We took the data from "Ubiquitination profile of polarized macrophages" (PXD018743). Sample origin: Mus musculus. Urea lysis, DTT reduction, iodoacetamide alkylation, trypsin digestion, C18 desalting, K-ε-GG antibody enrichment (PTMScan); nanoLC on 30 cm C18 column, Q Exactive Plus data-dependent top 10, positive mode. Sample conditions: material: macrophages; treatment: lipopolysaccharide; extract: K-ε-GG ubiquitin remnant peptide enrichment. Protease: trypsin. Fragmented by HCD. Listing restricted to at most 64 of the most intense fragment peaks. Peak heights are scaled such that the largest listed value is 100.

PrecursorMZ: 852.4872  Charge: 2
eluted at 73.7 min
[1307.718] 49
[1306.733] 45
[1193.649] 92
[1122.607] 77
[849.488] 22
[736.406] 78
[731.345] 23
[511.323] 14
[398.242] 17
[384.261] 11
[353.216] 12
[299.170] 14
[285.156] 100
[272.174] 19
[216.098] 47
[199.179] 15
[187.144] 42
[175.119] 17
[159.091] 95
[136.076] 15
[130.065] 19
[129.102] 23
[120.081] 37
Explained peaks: 120.081 immonium F, 129.102 a2, 285.156 b3, 299.170 int GQL, 398.242 b4, 511.323 b5, 736.406 y6, 849.488 y7, 1122.607 y9, 1193.649 y10, 1306.733 y11
Candidate sequences:
* VGQLLAC[+57.0215]LIGTQFRK [fairly confident]
PTMs: carbamidomethylation on C7 | Chemical formula: C76H130N22O20S | Calculated monoisotopic mass: 1702.9552 Da | Cleavages seen: 6 of 14 | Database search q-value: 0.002 | Protein: Myeloperoxidase (Mpo, P11247) | Location: 631-645 | Taxon: Mus musculus